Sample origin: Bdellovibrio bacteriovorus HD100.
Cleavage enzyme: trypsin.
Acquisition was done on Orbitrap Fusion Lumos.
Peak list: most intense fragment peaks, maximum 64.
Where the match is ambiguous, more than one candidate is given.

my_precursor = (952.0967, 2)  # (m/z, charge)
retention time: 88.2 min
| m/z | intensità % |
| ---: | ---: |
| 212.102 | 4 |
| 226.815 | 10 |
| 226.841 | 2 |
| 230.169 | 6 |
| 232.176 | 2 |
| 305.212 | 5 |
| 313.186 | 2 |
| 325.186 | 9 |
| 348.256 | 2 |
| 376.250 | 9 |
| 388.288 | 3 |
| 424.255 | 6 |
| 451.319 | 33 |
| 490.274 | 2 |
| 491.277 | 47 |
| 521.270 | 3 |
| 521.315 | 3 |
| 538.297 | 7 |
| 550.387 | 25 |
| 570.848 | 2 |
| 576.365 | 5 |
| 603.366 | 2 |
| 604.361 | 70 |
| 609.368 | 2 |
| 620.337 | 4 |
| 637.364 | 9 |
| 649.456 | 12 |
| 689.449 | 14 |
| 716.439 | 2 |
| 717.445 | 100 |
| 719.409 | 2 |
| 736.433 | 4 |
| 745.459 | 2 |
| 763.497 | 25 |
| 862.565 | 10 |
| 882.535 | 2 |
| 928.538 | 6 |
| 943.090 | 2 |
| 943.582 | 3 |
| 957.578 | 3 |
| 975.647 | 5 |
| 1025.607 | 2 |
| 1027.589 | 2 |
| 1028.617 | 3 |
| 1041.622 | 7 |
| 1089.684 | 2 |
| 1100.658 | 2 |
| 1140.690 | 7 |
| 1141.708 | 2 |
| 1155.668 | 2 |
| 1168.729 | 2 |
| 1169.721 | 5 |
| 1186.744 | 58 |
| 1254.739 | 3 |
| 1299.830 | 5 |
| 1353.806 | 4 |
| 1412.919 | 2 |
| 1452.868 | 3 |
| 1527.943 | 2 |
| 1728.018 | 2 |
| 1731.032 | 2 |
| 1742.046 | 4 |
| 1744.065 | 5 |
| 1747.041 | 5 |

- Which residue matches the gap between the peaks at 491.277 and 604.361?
  The two peaks differ by 113.084; this matches leucine or isoleucine (L/I), residue mass 113.084.

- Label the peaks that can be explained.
  212.102  int(PN)
305.212  cleaved tag
313.186  int(VNV)
325.186  int(IPN)
348.256  a1
376.250  b1
424.255  int(PNLV)
451.319  y1
491.277  b2
538.297  int(PNLVN)
550.387  y2
576.365  a3
604.361  b3
637.364  int(PNLVNV)
649.456  y3
689.449  a4
717.445  b4
763.497  y4
862.565  y5
928.538  b6
943.090  parent-18^2
943.582  parent-17^2
975.647  y6
1041.622  b7
1089.684  y7
1140.690  b8
1169.721  y8-17
1186.744  y8
1254.739  b9
1299.830  y9
1353.806  b10
1412.919  y10
1452.868  b11
1527.943  y11

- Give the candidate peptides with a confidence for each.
  (tmtpro)-ADLIPNLVNVVK(tmtpro), very strong, 99%